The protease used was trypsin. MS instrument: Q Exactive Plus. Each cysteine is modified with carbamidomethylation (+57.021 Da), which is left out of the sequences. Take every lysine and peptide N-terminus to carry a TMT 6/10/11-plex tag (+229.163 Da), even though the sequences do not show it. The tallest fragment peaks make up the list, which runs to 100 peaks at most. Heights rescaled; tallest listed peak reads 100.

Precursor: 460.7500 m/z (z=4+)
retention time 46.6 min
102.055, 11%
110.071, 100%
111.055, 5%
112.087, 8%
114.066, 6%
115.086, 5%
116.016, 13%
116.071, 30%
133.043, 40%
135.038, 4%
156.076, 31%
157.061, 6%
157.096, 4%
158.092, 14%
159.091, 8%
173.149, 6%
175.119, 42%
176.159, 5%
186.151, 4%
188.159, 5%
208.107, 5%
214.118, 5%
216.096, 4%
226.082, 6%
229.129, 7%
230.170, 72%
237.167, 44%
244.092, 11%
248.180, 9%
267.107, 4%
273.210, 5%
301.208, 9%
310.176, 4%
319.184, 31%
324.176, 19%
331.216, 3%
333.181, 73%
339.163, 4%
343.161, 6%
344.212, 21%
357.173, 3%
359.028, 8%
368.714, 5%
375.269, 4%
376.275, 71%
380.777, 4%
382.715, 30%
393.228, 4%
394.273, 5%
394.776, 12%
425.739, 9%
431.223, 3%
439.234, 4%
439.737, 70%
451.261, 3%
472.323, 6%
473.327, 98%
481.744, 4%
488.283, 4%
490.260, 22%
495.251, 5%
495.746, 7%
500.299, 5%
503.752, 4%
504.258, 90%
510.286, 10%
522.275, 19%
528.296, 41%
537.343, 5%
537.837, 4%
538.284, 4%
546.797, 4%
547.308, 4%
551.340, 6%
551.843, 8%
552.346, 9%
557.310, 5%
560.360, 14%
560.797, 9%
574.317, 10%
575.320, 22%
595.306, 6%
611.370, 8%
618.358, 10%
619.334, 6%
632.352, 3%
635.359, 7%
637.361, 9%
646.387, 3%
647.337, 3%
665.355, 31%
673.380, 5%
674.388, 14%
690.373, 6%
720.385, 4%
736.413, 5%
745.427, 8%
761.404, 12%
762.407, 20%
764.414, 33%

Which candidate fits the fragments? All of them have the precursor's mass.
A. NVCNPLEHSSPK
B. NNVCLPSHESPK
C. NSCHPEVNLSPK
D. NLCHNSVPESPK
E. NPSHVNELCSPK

E; NPSHVNELCSPK. Ion types: b and y; matched: 6 for A, 5 for B, 5 for C, 5 for D and 13 for E.

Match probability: 0.99
Peak annotations: 102.06 is imm E, 110.07 is imm H, 133.04 is imm C(cam), 214.12 is internal-VN, 216.10 is internal-NE-CO, 226.08 is internal-NE-H2O, 230.17 is tag ion, 237.17 is y2²⁺, 244.09 is internal-NE, 324.18 is b4-H2O²⁺, 333.18 is b4²⁺, 339.16 is internal-NEL-H2O, 343.16 is internal-VNE, 344.21 is b1, 357.17 is internal-NEL, 376.28 is y1, 382.72 is b5²⁺, 431.22 is b6-NH3²⁺, 439.74 is b6²⁺, 473.33 is y2, 495.25 is b7-H2O²⁺, 495.75 is b7-NH3²⁺, 500.30 is a3, 504.26 is b7²⁺, 510.29 is b3-H2O, 528.30 is b3, 560.36 is y3, 560.80 is b8²⁺, 637.36 is a4, 665.36 is b4, 720.39 is y4